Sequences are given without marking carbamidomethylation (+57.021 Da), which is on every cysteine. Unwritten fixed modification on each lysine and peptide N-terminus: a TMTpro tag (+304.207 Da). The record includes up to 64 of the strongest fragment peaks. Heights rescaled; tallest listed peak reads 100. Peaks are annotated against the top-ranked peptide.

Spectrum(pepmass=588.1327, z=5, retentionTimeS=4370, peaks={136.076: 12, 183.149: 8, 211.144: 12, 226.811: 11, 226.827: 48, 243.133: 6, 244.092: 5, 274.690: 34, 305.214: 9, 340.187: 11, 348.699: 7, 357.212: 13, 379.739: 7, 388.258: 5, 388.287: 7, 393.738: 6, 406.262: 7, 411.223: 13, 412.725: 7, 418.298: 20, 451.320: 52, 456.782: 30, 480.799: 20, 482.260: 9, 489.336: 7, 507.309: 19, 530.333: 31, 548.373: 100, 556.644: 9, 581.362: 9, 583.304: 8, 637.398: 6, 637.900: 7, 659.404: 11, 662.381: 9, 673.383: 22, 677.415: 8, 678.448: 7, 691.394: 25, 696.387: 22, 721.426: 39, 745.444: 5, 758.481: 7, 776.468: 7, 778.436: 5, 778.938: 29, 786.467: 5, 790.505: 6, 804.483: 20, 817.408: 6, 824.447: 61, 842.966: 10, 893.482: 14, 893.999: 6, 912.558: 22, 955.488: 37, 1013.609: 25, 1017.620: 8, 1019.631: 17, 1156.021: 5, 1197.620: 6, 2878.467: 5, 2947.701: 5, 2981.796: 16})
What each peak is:
m/z 226.827: y3+++ +AKR
m/z 388.258: y4++ +P
m/z 480.799: y6++ +GQ
m/z 530.333: y7++ +V
m/z 637.398: y9++ +TL
m/z 721.426: y11++ +GE(-h2o)
m/z 778.938: y12++ +D
m/z 842.966: y13++ +Q
m/z 893.482: y14++ +T
m/z 778.436: y19+++
m/z 406.262: b1 +T
m/z 507.309: b2 +T
m/z 691.394: b4 +PS
m/z 804.483: b5 +I
m/z 758.481: y4-NH3
m/z 673.383: b4-H2O
m/z 786.467: b5-H2O
m/z 136.076: imm. Y
m/z 305.214: whole tag
m/z 637.900: y9++ M+1
Hits:
* TTPSIIAYTQDGE(-h2o)TLVGQPAKR - 0.80
* TTPSIIAYTQDGET(-h2o)LVGQPAKR - 0.05
The site of the modification is ambiguous.
Precursor neutral mass: 2935.627 Da

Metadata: The proteins underwent trypsin digestion. For these measurements the instrument was Orbitrap Fusion Lumos.